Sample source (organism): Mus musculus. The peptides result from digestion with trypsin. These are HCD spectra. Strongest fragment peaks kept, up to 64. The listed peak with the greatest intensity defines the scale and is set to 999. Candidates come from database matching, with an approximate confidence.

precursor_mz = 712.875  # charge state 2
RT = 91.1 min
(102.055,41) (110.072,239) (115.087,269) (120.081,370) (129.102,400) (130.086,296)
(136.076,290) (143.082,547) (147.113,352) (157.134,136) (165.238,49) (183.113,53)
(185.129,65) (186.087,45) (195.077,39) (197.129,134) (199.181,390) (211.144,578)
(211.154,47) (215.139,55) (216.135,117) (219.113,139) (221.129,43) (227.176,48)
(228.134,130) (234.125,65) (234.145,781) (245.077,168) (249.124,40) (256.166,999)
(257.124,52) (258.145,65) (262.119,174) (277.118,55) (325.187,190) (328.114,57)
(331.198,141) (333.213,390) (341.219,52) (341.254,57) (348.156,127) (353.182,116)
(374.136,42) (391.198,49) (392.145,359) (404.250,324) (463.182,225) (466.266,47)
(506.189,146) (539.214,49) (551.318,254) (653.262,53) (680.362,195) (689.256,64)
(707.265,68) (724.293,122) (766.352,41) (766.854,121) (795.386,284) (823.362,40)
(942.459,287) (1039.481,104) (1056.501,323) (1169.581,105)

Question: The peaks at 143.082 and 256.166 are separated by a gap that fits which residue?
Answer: The residue matching the gap of 113.084 is leucine or isoleucine (L/I), residue mass 113.084.

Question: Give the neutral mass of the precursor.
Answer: 1423.735 Da; that is (m/z − 1.00728) times 2.

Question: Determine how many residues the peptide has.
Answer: A total of 13 residues.

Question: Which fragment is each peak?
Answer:
| m/z | ion |
|---|---|
| 147.113 | y1 +K |
| 234.145 | y2 +S |
| 333.213 | y3 +V |
| 404.250 | y4 +A |
| 551.318 | y5 +F |
| 680.362 | y6 +E |
| 795.386 | y7 +D |
| 942.459 | y8 +F |
| 1056.501 | y9 +N |
| 1169.581 | y10 +L |
| 143.082 | b2 +AA |
| 256.166 | b3 +L |
| 129.102 | y1-18 |
| 130.086 | y1-17 |
| 216.135 | y2-18 |
| 1039.481 | y9-17 |
| 466.266 | b5-17 |
| 115.087 | a2 |
| 157.134 | int. AL-28 |
| 185.129 | int. AL |
| 199.181 | int. LL-28 |
| 219.113 | int. FA |
| 227.176 | int. LL |
| 228.134 | int. LN |
| 234.125 | int. NF-28 |
| 245.077 | int. DE |
| 249.124 | int. EF-28 |
| 258.145 | int. AVS |
| 262.119 | int. NF |
| 277.118 | int. EF |
| 341.219 | int. LLN |
| 348.156 | int. EFA |
| 374.136 | int. FDE-18 |
| 392.145 | int. FDE |
| 463.182 | int. DEFA |
| 506.189 | int. NFDE |
| 539.214 | int. FDEF |
| 102.055 | immonium E |
| 120.081 | immonium F |

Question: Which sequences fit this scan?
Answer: {"AALLNFDEFAVSK": 0.99}